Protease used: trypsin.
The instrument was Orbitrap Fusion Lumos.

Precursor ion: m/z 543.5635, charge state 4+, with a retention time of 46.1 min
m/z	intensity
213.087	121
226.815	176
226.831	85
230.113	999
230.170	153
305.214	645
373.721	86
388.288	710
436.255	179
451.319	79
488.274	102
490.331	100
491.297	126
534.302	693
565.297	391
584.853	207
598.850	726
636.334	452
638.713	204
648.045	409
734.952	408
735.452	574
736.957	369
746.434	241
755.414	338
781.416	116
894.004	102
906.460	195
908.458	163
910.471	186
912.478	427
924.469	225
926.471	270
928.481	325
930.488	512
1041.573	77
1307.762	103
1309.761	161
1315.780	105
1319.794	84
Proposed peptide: (tmtpro)-MEAAGK(tmtpro)PTDK(tmtpro)PN
Assignment confidence: high
Mods: a TMTpro tag on the N-terminus, a TMTpro tag on K6 and a TMTpro tag on K10
Formula: C76[13C]21H162N18[15N]6O28S
Matched intensity: 40%
Bonds covered: 6 of 11
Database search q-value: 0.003
Neutral mass: 2170.225 Da
Cleavage: one end was not made by the enzyme
Identified fragments: y2 = 230.113; y6²⁺ = 488.274; b1 = 436.255; b2 = 565.297; b3 = 636.334; b6²⁺ = 598.850; b9²⁺ = 755.414; b10³⁺ = 648.045; y2-NH3 = 213.087; int(K(tmtpro)PTD) = 746.434; cleaved tag = 305.214